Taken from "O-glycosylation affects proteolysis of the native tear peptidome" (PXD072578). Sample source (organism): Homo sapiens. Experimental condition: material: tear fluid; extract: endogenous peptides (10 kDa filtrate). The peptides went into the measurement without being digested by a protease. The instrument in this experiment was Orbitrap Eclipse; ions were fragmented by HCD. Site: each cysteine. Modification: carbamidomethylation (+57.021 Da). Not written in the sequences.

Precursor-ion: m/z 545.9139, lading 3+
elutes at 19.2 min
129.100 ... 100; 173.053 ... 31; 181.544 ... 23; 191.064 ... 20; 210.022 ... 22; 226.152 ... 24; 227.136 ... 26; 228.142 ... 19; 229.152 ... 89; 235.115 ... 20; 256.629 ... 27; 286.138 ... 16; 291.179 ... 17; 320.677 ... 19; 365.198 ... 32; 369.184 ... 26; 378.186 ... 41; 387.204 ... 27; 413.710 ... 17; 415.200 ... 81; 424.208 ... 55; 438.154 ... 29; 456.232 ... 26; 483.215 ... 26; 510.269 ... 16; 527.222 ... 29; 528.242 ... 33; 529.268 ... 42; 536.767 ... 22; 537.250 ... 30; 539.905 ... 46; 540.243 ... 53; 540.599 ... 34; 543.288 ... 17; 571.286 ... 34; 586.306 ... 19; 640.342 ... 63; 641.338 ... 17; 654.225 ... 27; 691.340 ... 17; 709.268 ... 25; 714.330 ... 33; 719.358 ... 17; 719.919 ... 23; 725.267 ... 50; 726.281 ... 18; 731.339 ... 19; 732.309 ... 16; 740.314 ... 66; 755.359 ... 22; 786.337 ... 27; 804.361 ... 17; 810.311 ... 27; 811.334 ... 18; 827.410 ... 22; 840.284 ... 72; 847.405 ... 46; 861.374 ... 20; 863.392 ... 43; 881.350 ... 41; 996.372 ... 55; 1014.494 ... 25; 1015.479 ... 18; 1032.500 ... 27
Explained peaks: y5 = 709.268, y6 +T = 810.311, y7 +A = 881.350, y8 +D = 996.372, b5 = 415.200, b6++ +P = 256.629, b7 +K = 640.342, b7++ = 320.677, b8 +D = 755.359, b8++ = 378.186, b9++ +A = 413.710, b8-H2O++ = 369.184, a5 = 387.204, precursor-H2O+++ = 539.905, precursor-NH3+++ = 540.243
Match: GGRGSPKDATDRCCV
Est. probability: 0.99
Could also be: nothing close
Calculated monoisotopic mass: 1634.7253 Da
Bond coverage: 6 of 14
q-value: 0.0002
Organism: Homo sapiens